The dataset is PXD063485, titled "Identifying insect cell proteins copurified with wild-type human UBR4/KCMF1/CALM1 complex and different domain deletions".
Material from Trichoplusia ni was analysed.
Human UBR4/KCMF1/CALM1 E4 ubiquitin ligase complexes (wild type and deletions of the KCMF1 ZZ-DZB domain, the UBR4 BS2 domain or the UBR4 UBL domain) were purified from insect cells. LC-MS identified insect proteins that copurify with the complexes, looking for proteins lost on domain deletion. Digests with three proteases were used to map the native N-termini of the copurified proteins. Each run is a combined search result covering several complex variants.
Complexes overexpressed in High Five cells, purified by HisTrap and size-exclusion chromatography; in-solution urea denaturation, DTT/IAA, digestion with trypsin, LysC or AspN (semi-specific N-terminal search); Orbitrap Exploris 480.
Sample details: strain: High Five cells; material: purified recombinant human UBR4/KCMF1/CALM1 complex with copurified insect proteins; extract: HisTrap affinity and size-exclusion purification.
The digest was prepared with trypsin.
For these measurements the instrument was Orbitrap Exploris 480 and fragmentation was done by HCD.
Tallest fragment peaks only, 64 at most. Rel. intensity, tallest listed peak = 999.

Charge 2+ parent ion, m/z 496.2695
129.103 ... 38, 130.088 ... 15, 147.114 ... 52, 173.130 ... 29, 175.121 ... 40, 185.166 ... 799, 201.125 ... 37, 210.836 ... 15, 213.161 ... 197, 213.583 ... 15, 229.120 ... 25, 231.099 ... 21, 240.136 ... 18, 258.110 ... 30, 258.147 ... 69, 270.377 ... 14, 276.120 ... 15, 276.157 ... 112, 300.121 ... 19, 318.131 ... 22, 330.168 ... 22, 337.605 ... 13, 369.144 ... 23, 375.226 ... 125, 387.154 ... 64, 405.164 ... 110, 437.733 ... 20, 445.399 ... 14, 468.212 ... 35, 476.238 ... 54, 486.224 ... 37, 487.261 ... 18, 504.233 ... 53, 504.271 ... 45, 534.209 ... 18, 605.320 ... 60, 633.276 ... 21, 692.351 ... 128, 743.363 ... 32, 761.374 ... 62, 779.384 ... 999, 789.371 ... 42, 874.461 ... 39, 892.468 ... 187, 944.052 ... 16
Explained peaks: y1 +K (147.114), y2 +E (276.157), y3 +V (375.226), y4 +E (504.271), y5 +T (605.320), y6 +S (692.351), y7 +S (779.384), y8 +L (892.468), b2 +VL (213.161), y1-H2O (129.103), y1-NH3 (130.088), y2-H2O (258.147), y7-H2O (761.374), y8-H2O (874.461), y8-H2O++ (437.733), a2 (185.166), int. LS-CO (173.130), int. LS (201.125), int. EV (229.120), int. TE (231.099), int. SST-H2O (258.110), int. SST (276.120), int. STE-H2O (300.121), int. STE (318.131), int. TEV (330.168), int. SSTE (405.164)
Candidates, best first:
1. VLSSTEVEK	0.99
Theoretical neutral mass: 990.5233 Da; Matched intensity: 86%; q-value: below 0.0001; Protein: Proteasome subunit alpha type (LOC113504569, A0A7E5WRF6); Taxon: Trichoplusia ni; Observed mass: 990.524 Da; Order not shown by the fragments: none